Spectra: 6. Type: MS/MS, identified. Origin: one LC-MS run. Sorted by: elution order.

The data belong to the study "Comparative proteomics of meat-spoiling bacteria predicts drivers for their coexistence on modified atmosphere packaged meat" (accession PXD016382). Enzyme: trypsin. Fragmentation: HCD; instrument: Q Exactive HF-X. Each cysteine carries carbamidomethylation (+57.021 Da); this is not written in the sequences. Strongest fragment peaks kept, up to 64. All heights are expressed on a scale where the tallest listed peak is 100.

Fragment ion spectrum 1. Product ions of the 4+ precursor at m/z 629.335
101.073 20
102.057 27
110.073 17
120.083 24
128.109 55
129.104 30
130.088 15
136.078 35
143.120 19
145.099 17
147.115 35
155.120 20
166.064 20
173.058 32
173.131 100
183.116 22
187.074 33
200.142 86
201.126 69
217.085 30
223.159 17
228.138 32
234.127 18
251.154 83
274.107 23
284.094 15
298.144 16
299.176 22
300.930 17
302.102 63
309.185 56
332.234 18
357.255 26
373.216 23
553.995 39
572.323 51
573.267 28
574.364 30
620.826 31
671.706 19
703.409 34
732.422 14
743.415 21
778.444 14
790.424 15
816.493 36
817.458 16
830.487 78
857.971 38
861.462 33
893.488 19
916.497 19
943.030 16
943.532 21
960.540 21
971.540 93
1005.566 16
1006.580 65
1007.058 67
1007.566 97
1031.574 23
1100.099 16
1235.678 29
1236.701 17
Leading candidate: VTDGEAGGITQHIGAYQLELEGKK
P(correct): 99%
Calculated mass: 2513.2762 Da
Matched intensity: 52%
Bonds covered: 13 of 23
Protein's organism: Brochothrix thermosphacta
Fragment assignments: 147.115 [y1], 332.234 [y3], 574.364 [y5], 703.409 [y6], 816.493 [y7], 1235.678 [y11], 743.415 [y13++], 857.971 [y15++], 572.323 [y15+++], 943.030 [y17++], 971.540 [y18++], 1007.058 [y19++], 671.706 [y19+++], 1100.099 [y21++], 201.126 [b2], 129.104 [y1-H2O], 130.088 [y1-NH3], 183.116 [b2-H2O], 298.144 [b3-H2O], 173.131 [a2], 228.138 [int(GGI)], 274.107 [int(TDG)], 284.094 [int(DGE-H2O)], 299.176 [int(AGGI)], 302.102 [int(DGE)], 101.073 [immonium Q], 102.057 [immonium E], 110.073 [immonium H], 136.078 [immonium Y], 943.532 [y17++ 13C], 1007.566 [y19++ 13C]

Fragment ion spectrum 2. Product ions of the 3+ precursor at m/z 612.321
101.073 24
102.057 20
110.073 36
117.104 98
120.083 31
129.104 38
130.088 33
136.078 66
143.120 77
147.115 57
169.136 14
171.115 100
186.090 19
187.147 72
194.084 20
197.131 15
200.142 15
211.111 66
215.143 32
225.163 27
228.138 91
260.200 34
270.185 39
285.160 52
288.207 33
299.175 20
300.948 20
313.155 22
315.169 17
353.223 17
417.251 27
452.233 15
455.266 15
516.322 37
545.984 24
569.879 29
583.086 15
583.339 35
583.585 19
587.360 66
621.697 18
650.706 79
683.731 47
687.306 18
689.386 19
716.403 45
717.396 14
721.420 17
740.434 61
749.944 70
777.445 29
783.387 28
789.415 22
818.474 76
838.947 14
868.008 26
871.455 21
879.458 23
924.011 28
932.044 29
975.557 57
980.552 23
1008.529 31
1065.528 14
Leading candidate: GIVPSGASTGEYEAVELR
P(correct): 99%
Calculated mass: 1833.9109 Da
Matched intensity: 25%
Bonds covered: 8 of 17
Protein's organism: Brochothrix thermosphacta
Fragment assignments: 288.207 [y2], 417.251 [y3], 516.322 [y4], 587.360 [y5], 716.403 [y6], 1065.528 [y9], 783.387 [y15++], 171.115 [b2], 270.185 [b3], 143.120 [a2], 313.155 [int(PSGA)], 102.057 [immonium E], 136.078 [immonium Y]

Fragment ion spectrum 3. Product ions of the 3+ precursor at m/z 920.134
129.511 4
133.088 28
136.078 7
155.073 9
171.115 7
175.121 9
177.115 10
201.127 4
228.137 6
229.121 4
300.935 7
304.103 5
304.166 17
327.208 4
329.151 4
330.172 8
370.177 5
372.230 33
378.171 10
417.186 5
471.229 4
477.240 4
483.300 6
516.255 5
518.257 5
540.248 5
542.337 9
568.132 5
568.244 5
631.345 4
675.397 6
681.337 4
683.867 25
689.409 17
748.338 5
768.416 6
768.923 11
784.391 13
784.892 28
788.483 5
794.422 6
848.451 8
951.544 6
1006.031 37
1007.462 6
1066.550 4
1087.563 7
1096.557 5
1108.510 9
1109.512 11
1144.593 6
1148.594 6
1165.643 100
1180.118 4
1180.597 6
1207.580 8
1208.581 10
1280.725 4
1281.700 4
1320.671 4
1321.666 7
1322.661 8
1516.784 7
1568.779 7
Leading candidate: AGAEAANYPFATIDPNVGRVEVPDER
P(correct): 90%
Calculated mass: 2757.3358 Da
Matched intensity: 22%
Bonds covered: 8 of 25
Protein's organism: Brochothrix thermosphacta
Fragment assignments: 175.121 [y1], 304.166 [y2], 683.867 [y12++], 848.451 [y15++], 1006.031 [y18++], 1087.563 [y19++], 1144.593 [y20++], 329.151 [b4], 471.229 [b6], 748.338 [b8], 568.244 [b7-NH3], 330.172 [int(TID)], 136.078 [immonium Y]

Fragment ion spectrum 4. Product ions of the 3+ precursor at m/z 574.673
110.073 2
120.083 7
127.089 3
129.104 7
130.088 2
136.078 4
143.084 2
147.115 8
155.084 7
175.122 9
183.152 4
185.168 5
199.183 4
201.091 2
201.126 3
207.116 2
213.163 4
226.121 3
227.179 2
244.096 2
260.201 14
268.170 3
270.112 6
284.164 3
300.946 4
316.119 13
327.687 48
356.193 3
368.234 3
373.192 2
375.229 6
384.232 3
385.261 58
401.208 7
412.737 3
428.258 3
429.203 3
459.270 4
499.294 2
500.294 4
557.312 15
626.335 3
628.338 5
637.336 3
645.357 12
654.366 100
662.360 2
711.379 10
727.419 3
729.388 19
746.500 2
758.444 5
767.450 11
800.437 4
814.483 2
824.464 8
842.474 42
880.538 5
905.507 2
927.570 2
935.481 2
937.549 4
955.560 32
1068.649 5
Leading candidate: KGEIAETILLPGDPLR
P(correct): 99%
Calculated mass: 1720.9723 Da
Matched intensity: 74%
Bonds covered: 11 of 15
Protein's organism: Brochothrix thermosphacta
Fragment assignments: 175.122 [y1], 385.261 [y3], 500.294 [y4], 557.312 [y5], 654.366 [y6], 327.687 [y6++], 767.450 [y7], 384.232 [y7++], 880.538 [y8], 428.258 [b4], 499.294 [b5], 628.338 [b6], 729.388 [b7], 842.474 [b8], 955.560 [b9], 1068.649 [b10], 368.234 [y3-NH3], 637.336 [y6-NH3], 711.379 [b7-H2O], 356.193 [b7-H2O++], 824.464 [b8-H2O], 412.737 [b8-H2O++], 937.549 [b9-H2O], 814.483 [a8], 927.570 [a9], 127.089 [int(PG-CO)], 155.084 [int(PG)], 199.183 [int(IL-CO)], 201.091 [int(AE)], 227.179 [int(IL)], 268.170 [int(LPG)], 270.112 [int(PGD)]

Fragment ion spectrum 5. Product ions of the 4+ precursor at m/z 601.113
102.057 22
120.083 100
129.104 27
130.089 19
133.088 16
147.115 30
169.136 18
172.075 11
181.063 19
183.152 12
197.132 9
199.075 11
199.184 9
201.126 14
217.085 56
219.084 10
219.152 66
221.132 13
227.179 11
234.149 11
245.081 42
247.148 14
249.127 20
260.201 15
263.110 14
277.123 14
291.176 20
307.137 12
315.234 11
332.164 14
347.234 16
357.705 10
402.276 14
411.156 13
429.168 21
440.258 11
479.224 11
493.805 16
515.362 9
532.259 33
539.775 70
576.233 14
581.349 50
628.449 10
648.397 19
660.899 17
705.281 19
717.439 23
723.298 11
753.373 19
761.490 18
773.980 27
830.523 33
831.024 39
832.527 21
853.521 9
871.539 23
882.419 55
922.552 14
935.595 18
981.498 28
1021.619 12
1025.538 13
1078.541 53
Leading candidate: FVGNNPILLLGNKVDLLPHSLK
P(correct): 99%
Calculated mass: 2400.3893 Da
Matched intensity: 40%
Bonds covered: 12 of 21
Protein's organism: Brochothrix thermosphacta
Fragment assignments: 147.115 [y1], 260.201 [y2], 347.234 [y3], 581.349 [y5], 291.176 [y5++], 922.552 [y8], 1021.619 [y9], 660.899 [y12++], 717.439 [y13++], 773.980 [y14++], 830.523 [y15++], 935.595 [y17++], 247.148 [b2], 532.259 [b5], 129.104 [y1-H2O], 130.089 [y1-NH3], 219.152 [a2], 120.083 [immonium F], 831.024 [y15++ 13C]

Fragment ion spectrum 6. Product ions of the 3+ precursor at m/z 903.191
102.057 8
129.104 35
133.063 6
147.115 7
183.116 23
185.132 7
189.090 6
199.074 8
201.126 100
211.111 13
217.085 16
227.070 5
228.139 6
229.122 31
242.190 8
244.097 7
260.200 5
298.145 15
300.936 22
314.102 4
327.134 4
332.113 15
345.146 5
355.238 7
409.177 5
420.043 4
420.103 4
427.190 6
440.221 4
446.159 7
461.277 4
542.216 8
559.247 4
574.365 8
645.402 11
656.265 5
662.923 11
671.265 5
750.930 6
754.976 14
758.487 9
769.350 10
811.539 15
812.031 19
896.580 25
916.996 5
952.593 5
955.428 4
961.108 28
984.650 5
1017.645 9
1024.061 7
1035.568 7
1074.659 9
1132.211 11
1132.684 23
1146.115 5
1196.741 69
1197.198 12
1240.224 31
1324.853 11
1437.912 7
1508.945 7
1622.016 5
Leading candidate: EVSEDNLEGIIALKPDLIIALNTVK
P(correct): 99%
Calculated mass: 2706.5055 Da
Matched intensity: 75%
Bonds covered: 16 of 24
Protein's organism: Brochothrix thermosphacta
Fragment assignments: 147.115 [y1], 461.277 [y4], 574.365 [y5], 645.402 [y6], 758.487 [y7], 984.650 [y9], 1196.741 [y11], 1324.853 [y12], 662.923 [y12++], 1437.912 [y13], 1508.945 [y14], 754.976 [y14++], 811.539 [y15++], 896.580 [y17++], 961.108 [y18++], 1017.645 [y19++], 1074.659 [y20++], 1240.224 [y23++], 229.122 [b2], 129.104 [y1-H2O], 952.593 [y18-NH3++], 211.111 [b2-H2O], 298.145 [b3-H2O], 427.190 [b4-H2O], 542.216 [b5-H2O], 656.265 [b6-H2O], 769.350 [b7-H2O], 955.428 [b9-H2O], 102.057 [a1], 201.126 [a2], 185.132 [int(IA)], 189.090 [int(SE-CO)], 199.074 [int(SE-H2O)], 217.085 [int(SE)], 228.139 [int(NL)], 242.190 [int(LK)], 314.102 [int(SED-H2O)], 332.113 [int(SED)], 355.238 [int(GIIA)], 446.159 [int(SEDN)]